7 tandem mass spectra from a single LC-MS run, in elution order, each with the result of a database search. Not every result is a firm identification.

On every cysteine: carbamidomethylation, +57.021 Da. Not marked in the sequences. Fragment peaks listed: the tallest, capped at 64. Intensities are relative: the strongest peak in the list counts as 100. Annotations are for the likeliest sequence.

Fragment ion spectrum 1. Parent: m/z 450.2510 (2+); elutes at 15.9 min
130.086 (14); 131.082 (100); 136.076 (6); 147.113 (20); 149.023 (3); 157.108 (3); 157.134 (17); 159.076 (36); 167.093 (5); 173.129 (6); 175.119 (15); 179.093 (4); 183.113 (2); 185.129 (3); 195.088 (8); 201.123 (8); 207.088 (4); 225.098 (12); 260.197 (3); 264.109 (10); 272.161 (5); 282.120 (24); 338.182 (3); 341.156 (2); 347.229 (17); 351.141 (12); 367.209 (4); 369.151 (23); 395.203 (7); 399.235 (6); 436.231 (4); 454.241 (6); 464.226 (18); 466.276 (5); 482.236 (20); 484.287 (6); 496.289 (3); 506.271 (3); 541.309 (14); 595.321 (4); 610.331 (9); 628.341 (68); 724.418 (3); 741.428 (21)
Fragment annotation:
- 147.113: y1
- 260.197: y2
- 347.229: y3
- 484.287: y4
- 541.309: y5
- 628.341: y6
- 741.428: y7
- 159.076: b2
- 272.161: b3
- 130.086: y1-NH3
- 466.276: y4-H2O
- 610.331: y6-H2O
- 131.082: a2
- 157.134: int. AI-CO
- 167.093: int. GH-CO
- 173.129: int. IS-CO
- 183.113: int. IS-H2O
- 185.129: int. AI
- 195.088: int. GH
- 201.123: int. IS
- 207.088: int. HS-H2O
- 225.098: int. HS
- 264.109: int. SGH-H2O
- 282.120: int. SGH
- 338.182: int. HSL
- 369.151: int. SGHS
- 395.203: int. ISGH
Best hit: SAISGHSLK
How sure: 0.99
Modifications: none | Residues whose order the peaks leave open: S1-A2

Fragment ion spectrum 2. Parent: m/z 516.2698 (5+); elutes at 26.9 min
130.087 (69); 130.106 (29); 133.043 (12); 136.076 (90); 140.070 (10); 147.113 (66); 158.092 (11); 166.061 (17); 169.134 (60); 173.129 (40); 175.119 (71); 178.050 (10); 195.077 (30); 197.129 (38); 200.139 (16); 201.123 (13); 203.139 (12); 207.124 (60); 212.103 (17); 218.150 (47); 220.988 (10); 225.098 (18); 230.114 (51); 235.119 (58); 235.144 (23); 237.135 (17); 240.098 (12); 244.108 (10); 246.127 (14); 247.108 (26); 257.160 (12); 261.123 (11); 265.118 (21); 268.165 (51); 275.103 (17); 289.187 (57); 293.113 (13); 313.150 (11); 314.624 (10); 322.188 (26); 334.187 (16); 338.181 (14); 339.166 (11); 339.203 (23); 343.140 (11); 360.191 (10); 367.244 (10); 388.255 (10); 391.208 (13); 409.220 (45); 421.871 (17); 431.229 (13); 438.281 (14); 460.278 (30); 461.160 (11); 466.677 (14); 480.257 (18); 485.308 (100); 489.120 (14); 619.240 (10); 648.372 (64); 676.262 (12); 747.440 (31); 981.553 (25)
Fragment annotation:
- 147.113: y1
- 218.150: y2
- 289.187: y3
- 388.255: y4
- 485.308: y5
- 648.372: y6
- 747.440: y7
- 981.553: y9
- 230.114: b2
- 130.087: y1-NH3
- 200.139: y2-H2O
- 201.123: y2-NH3
- 212.103: b2-H2O
- 313.150: b3-H2O
- 268.165: int. PVA
- 334.187: int. VPH
- 338.181: int. TVH
- 339.203: int. PVAA
- 360.191: int. VYP
- 431.229: int. YPVA
- 136.076: Imm-Y
Best hit: TQTVHSTYSHQQVVPHVYPVAAK
How sure: 0.90
Modifications: none | Residues whose order the peaks leave open: T1-Q2, T3-V14, P15-H16

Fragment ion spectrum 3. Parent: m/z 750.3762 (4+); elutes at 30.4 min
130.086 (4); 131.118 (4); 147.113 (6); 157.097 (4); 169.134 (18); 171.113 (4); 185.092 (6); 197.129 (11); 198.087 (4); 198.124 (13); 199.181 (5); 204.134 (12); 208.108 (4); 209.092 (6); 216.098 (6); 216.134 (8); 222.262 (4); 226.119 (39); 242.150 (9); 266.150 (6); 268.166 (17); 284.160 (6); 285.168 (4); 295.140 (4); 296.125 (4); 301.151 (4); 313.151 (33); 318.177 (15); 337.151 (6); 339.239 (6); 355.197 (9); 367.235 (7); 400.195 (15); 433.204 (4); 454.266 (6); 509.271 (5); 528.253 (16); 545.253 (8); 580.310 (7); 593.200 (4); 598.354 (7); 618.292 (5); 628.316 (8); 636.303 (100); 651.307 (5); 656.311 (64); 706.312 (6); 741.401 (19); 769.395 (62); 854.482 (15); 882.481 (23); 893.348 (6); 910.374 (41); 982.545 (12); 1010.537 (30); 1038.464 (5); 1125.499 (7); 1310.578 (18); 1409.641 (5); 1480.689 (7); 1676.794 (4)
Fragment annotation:
- 147.113: y1
- 204.134: y2
- 318.177: y3
- 433.204: y4
- 910.374: y8
- 1038.464: y9
- 1125.499: y10
- 1310.578: y12
- 1409.641: y13
- 1480.689: y14
- 1676.794: y16
- 285.168: b2
- 400.195: b3
- 528.253: b4
- 656.311: b5
- 769.395: b6
- 882.481: b7
- 1010.537: b8
- 130.086: y1-NH3
- 301.151: y3-NH3
- 893.348: y8-NH3
- 628.316: a5
- 741.401: a6
- 854.482: a7
- 982.545: a8
- 157.097: int. VG
- 169.134: int. PV-CO
- 171.113: int. VA
- 185.092: int. SP
- 197.129: int. PV
- 198.087: int. QS-H2O
- 198.124: int. QP-CO
- 216.098: int. QS
- 216.134: int. SK
- 226.119: int. QP
- 242.150: int. QI
- 266.150: int. SPV-H2O
- 268.166: int. PVA
- 284.160: int. SPV
- 295.140: int. PQS-H2O
- 313.151: int. PQS
- 355.197: int. SPVA
- 367.235: int. PVAV
- 509.271: int. PQSPV
- 580.310: int. PQSPVA
- 593.200: int. PGCYD
Best hit: RQDQQIIQPQSPVAVGQSKPGCYDNGK
How sure: 0.99
Modifications: only the fixed ones | Residues whose order the peaks leave open: R1-Q2, P9-S11, P12-V13, G16-Q17, P20-Y23

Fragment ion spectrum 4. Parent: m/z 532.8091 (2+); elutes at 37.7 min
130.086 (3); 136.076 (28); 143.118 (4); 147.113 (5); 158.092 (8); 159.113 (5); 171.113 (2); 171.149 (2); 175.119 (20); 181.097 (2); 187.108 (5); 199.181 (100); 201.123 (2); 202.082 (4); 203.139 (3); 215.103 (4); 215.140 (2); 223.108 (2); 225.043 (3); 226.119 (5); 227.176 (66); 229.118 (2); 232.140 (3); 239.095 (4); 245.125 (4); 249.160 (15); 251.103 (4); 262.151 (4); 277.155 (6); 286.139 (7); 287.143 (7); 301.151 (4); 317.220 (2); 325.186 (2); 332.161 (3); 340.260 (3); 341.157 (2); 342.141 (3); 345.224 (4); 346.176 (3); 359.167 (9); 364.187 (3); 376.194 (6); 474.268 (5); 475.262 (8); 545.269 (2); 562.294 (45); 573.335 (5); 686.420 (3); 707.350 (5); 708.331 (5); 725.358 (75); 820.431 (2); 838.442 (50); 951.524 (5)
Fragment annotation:
- 175.119: y1
- 376.194: y3
- 475.262: y4
- 562.294: y5
- 725.358: y6
- 838.442: y7
- 951.524: y8
- 227.176: b2
- 340.260: b3
- 158.092: y1-NH3
- 359.167: y3-NH3
- 545.269: y5-NH3
- 707.350: y6-H2O
- 708.331: y6-NH3
- 820.431: y7-H2O
- 199.181: a2
- 159.113: int. SV-CO
- 187.108: int. SV
- 202.082: int. SN
- 223.108: int. YS-CO
- 249.160: int. IY-CO
- 251.103: int. YS
- 277.155: int. IY
- 301.151: int. VSN
- 346.176: int. IYS-H2O
- 364.187: int. IYS
- 136.076: Imm-Y
Best hit: LLIYSVSNR
How sure: 0.95
Modifications: none | Residues whose order the peaks leave open: S7-N8

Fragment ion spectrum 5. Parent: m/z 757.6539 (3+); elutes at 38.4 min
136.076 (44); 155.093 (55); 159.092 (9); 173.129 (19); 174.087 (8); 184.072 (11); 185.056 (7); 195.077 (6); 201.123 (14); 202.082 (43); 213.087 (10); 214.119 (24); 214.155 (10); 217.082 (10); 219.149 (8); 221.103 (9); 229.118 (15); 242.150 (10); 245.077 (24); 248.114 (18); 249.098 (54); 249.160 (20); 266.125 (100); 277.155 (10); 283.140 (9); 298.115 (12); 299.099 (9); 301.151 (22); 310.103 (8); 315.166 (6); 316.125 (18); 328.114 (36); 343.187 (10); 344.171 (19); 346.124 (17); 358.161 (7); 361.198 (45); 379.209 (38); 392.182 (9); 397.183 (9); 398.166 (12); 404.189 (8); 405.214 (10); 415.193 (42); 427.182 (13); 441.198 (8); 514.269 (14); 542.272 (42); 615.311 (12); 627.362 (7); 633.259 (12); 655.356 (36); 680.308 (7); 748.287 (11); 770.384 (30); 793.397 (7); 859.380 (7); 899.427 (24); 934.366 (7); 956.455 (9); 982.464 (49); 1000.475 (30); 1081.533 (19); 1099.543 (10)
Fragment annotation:
- 404.189: y3
- 633.259: y5
- 748.287: y6
- 934.366: y7
- 219.149: a2
- 159.092: Imm-W
Best hit: VFTSHNGMQFSTWDNDNDR
How sure: 0.60

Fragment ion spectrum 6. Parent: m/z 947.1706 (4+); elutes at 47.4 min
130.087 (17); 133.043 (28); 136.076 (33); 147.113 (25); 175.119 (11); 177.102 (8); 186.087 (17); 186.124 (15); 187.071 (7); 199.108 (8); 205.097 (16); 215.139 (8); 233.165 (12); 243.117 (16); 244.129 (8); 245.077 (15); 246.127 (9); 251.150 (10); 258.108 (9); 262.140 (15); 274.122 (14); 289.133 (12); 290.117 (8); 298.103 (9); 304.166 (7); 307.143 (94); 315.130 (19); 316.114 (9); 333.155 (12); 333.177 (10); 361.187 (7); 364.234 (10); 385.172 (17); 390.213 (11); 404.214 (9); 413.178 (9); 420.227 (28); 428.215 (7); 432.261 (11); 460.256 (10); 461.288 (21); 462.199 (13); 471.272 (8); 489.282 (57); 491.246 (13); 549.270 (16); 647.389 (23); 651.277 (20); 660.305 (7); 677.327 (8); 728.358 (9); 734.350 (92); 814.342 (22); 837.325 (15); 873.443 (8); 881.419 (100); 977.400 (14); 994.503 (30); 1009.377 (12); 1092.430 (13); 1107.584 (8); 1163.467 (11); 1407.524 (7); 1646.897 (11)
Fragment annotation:
- 147.113: y1
- 307.143: y2
- 420.227: y3
- 549.270: y4
- 677.327: y5
- 734.350: y6
- 881.419: y7
- 994.503: y8
- 1107.584: y9
- 186.124: b2
- 390.213: b4
- 489.282: b5
- 873.443: b9
- 130.087: y1-NH3
- 289.133: y2-H2O
- 290.117: y2-NH3
- 660.305: y5-NH3
- 471.272: b5-H2O
- 461.288: a5
- 177.102: int. GF-CO
- 186.087: int. GQ
- 187.071: int. GE
- 199.108: int. PT
- 205.097: int. GF
- 244.129: int. KD
- 245.077: int. DE
- 246.127: int. CL-CO
- 258.108: int. QE
- 274.122: int. CL
- 298.103: int. ADE-H2O
- 304.166: int. GFV
- 315.130: int. GQE
- 316.114: int. ADE
- 333.155: int. FGQ
- 385.172: int. PTGE
- 428.215: int. GQEI
- 432.261: int. KGFV
- 462.199: int. FGQE
- 133.043: Imm-C(cam)
- 136.076: Imm-Y
Best hit: GKGFVPTGESSYDGDGENYKDADECLLFGQEICK
How sure: 0.90
Modifications: only the fixed ones | Residues whose order the peaks leave open: G1-K2, G3-F4, P6-E9, S10-C25

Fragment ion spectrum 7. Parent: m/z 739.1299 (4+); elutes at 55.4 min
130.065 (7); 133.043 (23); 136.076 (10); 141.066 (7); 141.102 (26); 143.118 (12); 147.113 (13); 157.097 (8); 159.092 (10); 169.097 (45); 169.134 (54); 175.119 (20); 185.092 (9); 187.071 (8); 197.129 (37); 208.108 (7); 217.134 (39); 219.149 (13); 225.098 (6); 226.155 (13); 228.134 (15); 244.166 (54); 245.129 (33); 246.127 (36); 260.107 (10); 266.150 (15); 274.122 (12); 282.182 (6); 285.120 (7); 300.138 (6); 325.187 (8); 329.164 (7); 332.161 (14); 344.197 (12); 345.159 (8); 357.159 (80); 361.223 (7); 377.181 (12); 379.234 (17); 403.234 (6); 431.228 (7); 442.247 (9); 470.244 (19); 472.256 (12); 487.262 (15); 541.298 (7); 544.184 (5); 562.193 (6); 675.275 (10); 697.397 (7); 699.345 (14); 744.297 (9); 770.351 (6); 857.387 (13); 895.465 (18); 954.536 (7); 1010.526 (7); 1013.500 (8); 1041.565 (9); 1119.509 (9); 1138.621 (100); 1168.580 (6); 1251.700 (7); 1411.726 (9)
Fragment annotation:
- 147.113: y1
- 244.166: y2
- 541.298: y5
- 697.397: y6
- 954.536: y9
- 1041.565: y10
- 1138.621: y11
- 1251.700: y12
- 1411.726: y13
- 187.071: b2
- 562.193: b6
- 675.275: b7
- 1119.509: b11
- 226.155: y2-H2O
- 544.184: b6-H2O
- 770.351: b8-H2O
- 857.387: b9-H2O
- 325.187: int. VQP
- 332.161: int. SPF
- 344.197: int. PFV
- 345.159: int. CAL
- 357.159: int. PVC
- 431.228: int. SPFV
- 470.244: int. PVCL
- 472.256: int. PFVQ
- 133.043: Imm-C(cam)
Best hit: ADGSCALLSPFVQPVCLPSSAVRPAEPK
How sure: 0.90
Modifications: only the fixed ones | Residues whose order the peaks leave open: A1-D2, G3-A6, L8-F11, V12-V15, S20-V22, P24-E26

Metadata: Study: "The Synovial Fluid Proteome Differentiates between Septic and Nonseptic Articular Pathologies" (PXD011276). The sample was prepared from Equus caballus. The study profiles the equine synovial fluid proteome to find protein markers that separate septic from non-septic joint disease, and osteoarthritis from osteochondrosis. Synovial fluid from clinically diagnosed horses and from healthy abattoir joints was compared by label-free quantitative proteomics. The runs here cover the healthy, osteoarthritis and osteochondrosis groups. Synovial fluid treated with hyaluronidase, low-abundance proteins enriched with ProteoMiner beads, on-bead trypsin digestion with RapiGest; nano-LC C18 2 h gradient, Q Exactive HF positive DDA top12 HCD; Progenesis QI label-free quantification. The sample: material: synovial fluid; health: osteoarthritis; extract: ProteoMiner low-abundance protein enrichment, on-bead tryptic digest. Digested with trypsin.